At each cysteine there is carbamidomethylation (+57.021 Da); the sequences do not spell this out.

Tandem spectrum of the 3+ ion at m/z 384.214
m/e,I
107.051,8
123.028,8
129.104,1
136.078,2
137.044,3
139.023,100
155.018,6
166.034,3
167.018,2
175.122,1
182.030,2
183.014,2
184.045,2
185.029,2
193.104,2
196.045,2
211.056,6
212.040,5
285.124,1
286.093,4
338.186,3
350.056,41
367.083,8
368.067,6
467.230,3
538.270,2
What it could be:
- LKEELAEYR 90%
Mods: none | Elemental formula: C51H83N13O17 | Theoretical neutral mass: 1149.6030 Da | Explained intensity: 5% | Cleavages seen: 4 of 8 | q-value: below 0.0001 | Organism: Carnobacterium divergens | Residues the ladder does not order: L1-L5
Identified fragments: [(338.186, "y2"), (467.230, "y3"), (538.270, "y4"), (136.078, "imm(Y)"), (175.122, "y1")]

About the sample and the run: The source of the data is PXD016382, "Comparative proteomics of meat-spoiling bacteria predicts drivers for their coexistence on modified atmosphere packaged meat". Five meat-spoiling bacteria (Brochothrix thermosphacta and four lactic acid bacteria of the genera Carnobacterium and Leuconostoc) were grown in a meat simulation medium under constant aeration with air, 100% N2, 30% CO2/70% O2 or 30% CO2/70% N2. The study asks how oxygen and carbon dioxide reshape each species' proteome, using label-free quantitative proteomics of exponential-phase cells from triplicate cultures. The sample: material: bacterial cells; medium: meat simulation medium; time: exponential growth phase. Digest: trypsin. For these measurements the instrument was Q Exactive HF-X and fragmentation was done by HCD.